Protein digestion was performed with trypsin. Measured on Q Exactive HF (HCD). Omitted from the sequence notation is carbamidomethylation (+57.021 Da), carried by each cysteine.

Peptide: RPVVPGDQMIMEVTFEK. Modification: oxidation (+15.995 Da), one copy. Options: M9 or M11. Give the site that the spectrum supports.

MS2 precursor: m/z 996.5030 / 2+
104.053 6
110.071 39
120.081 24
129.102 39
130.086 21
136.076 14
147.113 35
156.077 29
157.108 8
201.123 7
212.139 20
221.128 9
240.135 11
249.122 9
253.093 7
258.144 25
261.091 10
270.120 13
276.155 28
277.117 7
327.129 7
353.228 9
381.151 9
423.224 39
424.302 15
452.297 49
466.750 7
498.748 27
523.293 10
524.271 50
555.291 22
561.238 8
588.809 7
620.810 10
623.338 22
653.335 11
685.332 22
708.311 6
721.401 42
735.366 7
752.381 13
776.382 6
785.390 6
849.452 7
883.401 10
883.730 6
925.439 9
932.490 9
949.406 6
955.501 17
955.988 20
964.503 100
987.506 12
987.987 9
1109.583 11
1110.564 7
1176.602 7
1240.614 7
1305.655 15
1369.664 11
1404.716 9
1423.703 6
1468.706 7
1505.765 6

The site turns out to be M9: RPVVPGDQM(+15.99)IMEVTFEK. The fragment evidence, b9²⁺ at 498.748, b10²⁺ at 555.291 and b10 at 1109.583, agrees with M9 but not with M11.

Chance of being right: 98%
Peak annotations:
- 147.113: y1
- 276.155: y2
- 423.224: y3
- 524.271: y4
- 623.338: y5
- 752.381: y6
- 353.228: b3
- 452.297: b4
- 721.401: b7
- 849.452: b8
- 498.748: b9²⁺
- 1109.583: b10
- 555.291: b10²⁺
- 1240.614: b11
- 620.810: b11²⁺
- 1369.664: b12
- 685.332: b12²⁺
- 785.390: b14²⁺
- 129.102: y1-H2O
- 130.086: y1-NH3
- 258.144: y2-H2O
- 932.490: b9-CH4SO
- 1305.655: b12-CH4SO
- 1505.765: b14-CH4SO
- 776.382: b14-H2O²⁺
- 424.302: a4
- 964.503: precursor-CH4SO²⁺
- 987.987: precursor-NH3²⁺
- 201.123: internal VT
- 221.128: internal TF-CO
- 249.122: internal TF
- 261.091: internal ME
- 277.117: internal FE
- 104.053: Imm-M
- 120.081: Imm-F